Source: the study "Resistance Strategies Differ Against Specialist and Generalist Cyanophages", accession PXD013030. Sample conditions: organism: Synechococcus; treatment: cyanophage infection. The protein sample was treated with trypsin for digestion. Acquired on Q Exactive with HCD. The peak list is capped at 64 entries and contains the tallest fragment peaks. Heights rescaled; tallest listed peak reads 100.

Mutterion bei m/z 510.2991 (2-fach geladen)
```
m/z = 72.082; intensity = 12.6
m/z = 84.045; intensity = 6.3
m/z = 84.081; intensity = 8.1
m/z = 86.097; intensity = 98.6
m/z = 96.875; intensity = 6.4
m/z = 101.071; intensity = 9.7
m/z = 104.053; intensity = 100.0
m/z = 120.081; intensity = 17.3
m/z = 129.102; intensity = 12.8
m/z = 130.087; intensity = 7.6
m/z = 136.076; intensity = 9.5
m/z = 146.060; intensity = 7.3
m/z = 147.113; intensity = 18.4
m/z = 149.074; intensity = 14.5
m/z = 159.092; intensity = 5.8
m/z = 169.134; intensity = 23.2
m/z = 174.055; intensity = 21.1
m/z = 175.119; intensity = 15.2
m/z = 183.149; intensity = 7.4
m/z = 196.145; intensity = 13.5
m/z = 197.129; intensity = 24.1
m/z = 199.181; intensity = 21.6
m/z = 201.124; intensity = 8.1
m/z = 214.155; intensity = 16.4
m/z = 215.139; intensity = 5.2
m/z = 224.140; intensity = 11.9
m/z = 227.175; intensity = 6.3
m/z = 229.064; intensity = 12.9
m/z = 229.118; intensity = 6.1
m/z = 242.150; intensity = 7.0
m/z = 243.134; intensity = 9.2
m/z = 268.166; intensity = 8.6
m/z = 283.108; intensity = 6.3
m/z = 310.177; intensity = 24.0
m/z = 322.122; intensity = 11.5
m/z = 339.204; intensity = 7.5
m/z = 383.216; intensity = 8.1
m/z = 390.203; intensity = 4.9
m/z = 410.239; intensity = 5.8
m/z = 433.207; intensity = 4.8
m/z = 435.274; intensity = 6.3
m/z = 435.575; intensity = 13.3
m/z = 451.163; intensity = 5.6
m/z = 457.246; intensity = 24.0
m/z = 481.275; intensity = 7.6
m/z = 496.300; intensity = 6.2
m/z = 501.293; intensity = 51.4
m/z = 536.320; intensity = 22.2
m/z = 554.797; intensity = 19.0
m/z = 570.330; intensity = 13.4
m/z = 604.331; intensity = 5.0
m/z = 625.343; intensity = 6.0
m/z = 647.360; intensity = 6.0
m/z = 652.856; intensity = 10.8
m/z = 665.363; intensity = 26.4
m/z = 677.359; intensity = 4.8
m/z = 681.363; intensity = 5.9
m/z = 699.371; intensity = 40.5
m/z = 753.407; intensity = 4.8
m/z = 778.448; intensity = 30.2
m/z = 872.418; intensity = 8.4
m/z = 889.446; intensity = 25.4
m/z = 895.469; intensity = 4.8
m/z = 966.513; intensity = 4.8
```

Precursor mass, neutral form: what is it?
Neutral mass = 2 × (m/z − 1.00728) = 1018.584 Da.

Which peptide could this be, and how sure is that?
{"QLLETFLR": "99%"}

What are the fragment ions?
L/I immonium 86.097
precursor-18^2+ 501.293
y6 778.448
y5 665.363
y4 536.320
F immonium 120.081
a2 214.155
y1 175.119
b2-18 224.140
a1 101.071
b2 242.150
E-18 immonium 84.045
y3 435.274
Apparently also in the isolation window: LLPVAAAAAQELAHR, 3+, precursor 510.96. Ions: b2 227.175, y3 383.216, y4 496.300, y5 625.343, y9 966.513